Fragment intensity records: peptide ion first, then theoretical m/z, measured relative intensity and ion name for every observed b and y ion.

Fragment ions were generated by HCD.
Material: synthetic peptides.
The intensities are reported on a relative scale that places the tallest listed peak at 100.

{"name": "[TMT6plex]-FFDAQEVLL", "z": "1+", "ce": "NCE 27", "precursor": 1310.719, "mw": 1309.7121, "mzs": [377.2386, 524.3070, 639.3340, 710.3711, 838.4297, 967.4723, 1066.5406, 1179.6248], "intensities": [12, 11, 58, 21, 33, 74, 100, 76], "ann": ["b1", "b2", "b3", "b4", "b5", "b6", "b7", "b8"]}

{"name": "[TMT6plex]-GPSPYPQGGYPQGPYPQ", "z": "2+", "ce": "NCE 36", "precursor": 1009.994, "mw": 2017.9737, "mzs": [147.0764, 244.1292, 287.1917, 407.1925, 471.2765, 504.2453, 561.2667, 568.3292, 731.3926, 786.3781, 956.5039, 1013.5254, 1070.5469, 1233.6101, 1458.7214, 1515.7429], "intensities": [18, 100, 6, 4, 17, 2, 5, 1, 37, 7, 8, 5, 17, 19, 3, 2], "ann": ["y1", "y2", "b1", "y3", "b3", "y4", "y5", "b4", "b5", "y7", "b7", "b8", "b9", "b10", "b12", "b13"]}

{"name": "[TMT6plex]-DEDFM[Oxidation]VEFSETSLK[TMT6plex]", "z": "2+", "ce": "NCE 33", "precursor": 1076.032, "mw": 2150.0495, "mzs": [345.1971, 376.2757, 474.2397, 489.3598, 576.3918, 589.2667, 677.4395, 736.3351, 806.4821, 883.3705, 893.5141, 982.4389, 1040.5825, 1111.4816, 1169.6251, 1258.5499, 1268.6936, 1345.5819, 1415.7290, 1474.6245, 1562.7974], "intensities": [29, 64, 21, 21, 25, 100, 28, 22, 10, 13, 21, 7, 24, 9, 18, 4, 9, 1, 2, 2, 4], "ann": ["b1", "y1", "b2", "y2", "y3", "b3", "y4", "b4", "y5", "b5", "y6", "b6", "y7", "b7", "y8", "b8", "y9", "b9", "y10", "b10", "y11"]}

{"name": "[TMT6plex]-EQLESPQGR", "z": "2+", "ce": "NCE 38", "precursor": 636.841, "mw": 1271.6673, "mzs": [175.1190, 359.2128, 457.2518, 487.2714, 544.2838, 600.3555, 673.3264, 729.3980, 786.4105, 816.4301, 914.4690, 1041.5414], "intensities": [31, 46, 24, 38, 79, 36, 23, 93, 18, 100, 30, 19], "ann": ["y1", "b1", "y4", "b2", "y5", "b3", "y6", "b4", "y7", "b5", "y8", "b7"]}

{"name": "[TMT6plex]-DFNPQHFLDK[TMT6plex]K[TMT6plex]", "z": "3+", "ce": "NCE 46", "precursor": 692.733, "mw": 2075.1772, "mzs": [345.1971, 367.2704, 376.2757, 424.7839, 481.3260, 484.7430, 492.2656, 554.8602, 606.3085, 623.3896, 703.3613, 733.5336, 735.9453, 831.4199, 848.5605, 961.6447, 968.4788, 1108.7130, 1115.5471, 1245.7720, 1343.6582, 1470.8833], "intensities": [76, 15, 25, 2, 3, 2, 43, 4, 100, 4, 16, 20, 2, 30, 7, 9, 7, 7, 4, 3, 3, 1], "ann": ["b1", "y2++", "y1", "y3++", "y4++", "b6++", "b2", "y5++", "b3", "y6++", "b4", "y2", "y8++", "b5", "y3", "y4", "b6", "y5", "b7", "y6", "b9", "y8"]}

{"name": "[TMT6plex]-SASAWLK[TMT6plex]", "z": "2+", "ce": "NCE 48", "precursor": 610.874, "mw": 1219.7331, "mzs": [317.2022, 376.2757, 388.2393, 475.2714, 489.3598, 546.3085, 675.4391, 732.3878, 833.5082, 845.4719, 904.5453], "intensities": [88, 79, 53, 100, 36, 86, 15, 24, 5, 5, 3], "ann": ["b1", "y1", "b2", "b3", "y2", "b4", "y3", "b5", "y5", "b6", "y6"]}

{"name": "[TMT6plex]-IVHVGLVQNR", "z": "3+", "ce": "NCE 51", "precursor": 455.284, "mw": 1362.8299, "mzs": [175.1190, 289.1619, 290.1944, 343.2543, 417.2205, 442.3227, 516.2889, 579.3816, 629.3729, 686.3944, 785.4628], "intensities": [13, 3, 5, 100, 4, 58, 4, 6, 1, 6, 1], "ann": ["y1", "y2", "b3++", "b1", "y3", "b2", "y4", "b3", "y5", "y6", "y7"]}